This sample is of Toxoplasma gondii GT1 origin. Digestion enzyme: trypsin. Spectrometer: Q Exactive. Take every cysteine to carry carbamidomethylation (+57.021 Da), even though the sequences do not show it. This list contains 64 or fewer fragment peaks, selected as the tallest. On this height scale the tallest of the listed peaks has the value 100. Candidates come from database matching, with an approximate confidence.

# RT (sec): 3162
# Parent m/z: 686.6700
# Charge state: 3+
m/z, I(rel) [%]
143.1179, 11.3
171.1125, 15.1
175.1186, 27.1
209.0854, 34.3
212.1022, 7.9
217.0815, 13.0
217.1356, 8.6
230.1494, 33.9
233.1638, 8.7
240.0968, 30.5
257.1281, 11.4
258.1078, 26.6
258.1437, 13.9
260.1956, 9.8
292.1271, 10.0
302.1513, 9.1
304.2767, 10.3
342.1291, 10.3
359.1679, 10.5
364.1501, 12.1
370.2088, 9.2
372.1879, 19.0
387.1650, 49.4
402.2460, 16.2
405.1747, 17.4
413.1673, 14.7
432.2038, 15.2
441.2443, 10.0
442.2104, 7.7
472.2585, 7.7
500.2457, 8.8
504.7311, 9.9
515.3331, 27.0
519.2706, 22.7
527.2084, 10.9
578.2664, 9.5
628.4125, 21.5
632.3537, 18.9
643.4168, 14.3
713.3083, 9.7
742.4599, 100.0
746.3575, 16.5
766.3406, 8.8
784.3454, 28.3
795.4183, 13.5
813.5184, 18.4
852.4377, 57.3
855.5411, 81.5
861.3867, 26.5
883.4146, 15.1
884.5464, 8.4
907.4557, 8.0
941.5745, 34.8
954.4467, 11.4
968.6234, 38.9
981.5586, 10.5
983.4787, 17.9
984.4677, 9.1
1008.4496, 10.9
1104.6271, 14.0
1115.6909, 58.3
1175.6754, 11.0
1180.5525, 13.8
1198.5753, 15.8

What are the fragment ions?
143.1179 -> a2, 171.1125 -> b2, 175.1186 -> y1, 302.1513 -> b3, 472.2585 -> b5, 519.2706 -> y4, 632.3537 -> y5, 795.4183 -> y6, 852.4377 -> y7, 983.4787 -> y8, 1180.5525 -> y11-H2O, 1198.5753 -> y11

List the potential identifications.
VAMIGSGMIGGTMGYLCALR
Reliability: 99%
Alternative assignments: nothing close
Another precursor seems to contribute: EQFLLNLLQVR, charge 2, m/z 686.90; its peaks: 258.1078 -> b2, 402.2460 -> y3, 405.1747 -> b3, 515.3331 -> y4, 628.4125 -> y5, 742.4599 -> y6, 855.5411 -> y7, 968.6234 -> y8, 1115.6909 -> y9